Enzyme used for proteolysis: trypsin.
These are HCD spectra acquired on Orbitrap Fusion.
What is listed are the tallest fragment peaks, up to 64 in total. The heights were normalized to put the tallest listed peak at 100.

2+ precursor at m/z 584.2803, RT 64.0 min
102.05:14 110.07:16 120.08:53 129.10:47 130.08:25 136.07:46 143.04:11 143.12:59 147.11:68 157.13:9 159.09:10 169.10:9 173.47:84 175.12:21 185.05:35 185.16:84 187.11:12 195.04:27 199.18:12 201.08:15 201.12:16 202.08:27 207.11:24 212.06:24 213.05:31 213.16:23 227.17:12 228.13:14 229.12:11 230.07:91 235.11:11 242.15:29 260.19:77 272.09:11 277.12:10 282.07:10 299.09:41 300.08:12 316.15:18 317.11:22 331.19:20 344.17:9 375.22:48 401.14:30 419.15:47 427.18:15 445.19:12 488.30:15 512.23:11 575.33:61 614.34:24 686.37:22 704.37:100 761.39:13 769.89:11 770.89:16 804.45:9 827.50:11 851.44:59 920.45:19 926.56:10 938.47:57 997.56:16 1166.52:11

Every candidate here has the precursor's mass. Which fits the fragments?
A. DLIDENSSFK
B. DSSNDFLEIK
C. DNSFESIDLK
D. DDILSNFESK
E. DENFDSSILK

C, sequence DNSFESIDLK. Count of matched b and y ions: 2 for A, 2 for B, 10 for C, 1 for D and 2 for E.

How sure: near certain
Explained peaks: [(102.05, "immonium E"), (120.08, "immonium F"), (129.10, "y1-H2O"), (130.08, "y1-NH3"), (147.11, "y1"), (201.12, "int SI"), (202.08, "a2"), (212.06, "b2-H2O"), (213.05, "b2-NH3"), (229.12, "int ID"), (230.07, "b2"), (260.19, "y2"), (277.12, "int FE"), (299.09, "b3-H2O"), (300.08, "b3-NH3"), (316.15, "int SID"), (317.11, "b3"), (375.22, "y3"), (445.19, "int ESID"), (488.30, "y4"), (575.33, "y5"), (686.37, "y6-H2O"), (704.37, "y6"), (851.44, "y7"), (938.47, "y8")]